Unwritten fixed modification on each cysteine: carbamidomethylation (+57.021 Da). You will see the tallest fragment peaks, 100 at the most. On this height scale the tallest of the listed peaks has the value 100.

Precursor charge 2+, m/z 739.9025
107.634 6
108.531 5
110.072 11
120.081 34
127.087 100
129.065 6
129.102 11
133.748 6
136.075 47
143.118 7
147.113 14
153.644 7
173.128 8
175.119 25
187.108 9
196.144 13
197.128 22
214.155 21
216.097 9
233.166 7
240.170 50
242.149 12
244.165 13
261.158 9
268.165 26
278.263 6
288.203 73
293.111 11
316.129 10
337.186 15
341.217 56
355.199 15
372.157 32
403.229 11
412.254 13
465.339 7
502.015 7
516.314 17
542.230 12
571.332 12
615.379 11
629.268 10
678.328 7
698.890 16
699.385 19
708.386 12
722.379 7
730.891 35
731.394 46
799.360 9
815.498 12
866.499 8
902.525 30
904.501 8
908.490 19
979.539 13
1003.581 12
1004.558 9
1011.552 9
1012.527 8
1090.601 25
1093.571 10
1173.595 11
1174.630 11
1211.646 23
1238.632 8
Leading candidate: QLM(ox)STSSLVLDLR [good, 90%]
Modified residues: oxidation on M3
Backbone bonds with an ion: 10 of 12
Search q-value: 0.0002
Taxon: Mus musculus
Measured neutral mass: 1477.790 Da
Fragment matches: 288.203 [y2]; 731.394 [precursor-H2O++ M+1]; 730.891 [precursor-H2O++]; 372.157 [b3-NH3]; 902.525 [y8]; 1090.601 [y10]; 175.119 [y1]; 214.155 [a2]; 516.314 [y4]; 815.498 [y7]; 1003.581 [y9]; 242.149 [b2]; 615.379 [y5]; 403.229 [y3]

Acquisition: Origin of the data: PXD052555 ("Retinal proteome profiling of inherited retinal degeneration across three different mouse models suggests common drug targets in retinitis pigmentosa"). Origin (species): Mus musculus. Recorded for this sample: material: retina; genotype: wild type; health: healthy; time: postnatal day 38; setting: dark rearing to postnatal day 28, then cyclic light rearing for 9 days; sex: female. Proteolysis was carried out with trypsin. Instrument used: Q Exactive. Fragmentation used: HCD.